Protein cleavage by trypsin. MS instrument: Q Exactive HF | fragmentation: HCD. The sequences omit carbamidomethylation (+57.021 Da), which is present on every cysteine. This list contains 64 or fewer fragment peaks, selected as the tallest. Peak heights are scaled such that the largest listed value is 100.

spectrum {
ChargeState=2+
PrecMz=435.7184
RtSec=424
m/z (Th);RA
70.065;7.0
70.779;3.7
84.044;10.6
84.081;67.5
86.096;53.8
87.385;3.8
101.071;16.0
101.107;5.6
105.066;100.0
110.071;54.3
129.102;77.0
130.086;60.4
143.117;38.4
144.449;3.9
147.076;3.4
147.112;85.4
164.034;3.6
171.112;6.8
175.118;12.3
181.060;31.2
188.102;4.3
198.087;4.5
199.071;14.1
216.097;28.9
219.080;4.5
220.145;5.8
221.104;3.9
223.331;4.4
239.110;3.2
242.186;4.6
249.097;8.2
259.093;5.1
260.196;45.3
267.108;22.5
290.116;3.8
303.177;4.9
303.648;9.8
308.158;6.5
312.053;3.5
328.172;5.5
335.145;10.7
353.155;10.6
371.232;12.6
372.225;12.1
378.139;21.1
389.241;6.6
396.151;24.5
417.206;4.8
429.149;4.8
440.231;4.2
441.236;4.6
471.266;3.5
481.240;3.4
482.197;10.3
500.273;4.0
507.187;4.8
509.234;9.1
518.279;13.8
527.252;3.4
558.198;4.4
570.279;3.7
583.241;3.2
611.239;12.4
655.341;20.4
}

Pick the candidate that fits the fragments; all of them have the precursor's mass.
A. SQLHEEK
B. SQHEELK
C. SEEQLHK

B = SQHEELK. Compare the matched b and y ions: 4 for A, 10 for B and 1 for C.

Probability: 99%
Annotation: 147.11 y1 | 129.10 y1-H2O | 84.08 Imm-K-NH3 | 130.09 y1-NH3 | 110.07 Imm-H | 86.10 Imm-L/I | 260.20 y2 | 216.10 b2 | 396.15 int HEE | 267.11 int HE | 378.14 int HEE-H2O | 655.34 y5 | 101.07 Imm-Q | 199.07 b2-NH3 | 518.28 y4 | 371.23 y3-H2O | 611.24 b5 | 335.15 b3-H2O | 353.16 b3 | 84.04 Imm-E-H2O | 482.20 b4 | 509.23 int HEEL | 249.10 int HE-H2O | 389.24 y3 | 101.11 Imm-K | 328.17 y5²⁺ | 259.09 int EE | 242.19 y2-H2O | 198.09 b2-H2O | 188.10 a2 | 500.27 y4-H2O | 583.24 a5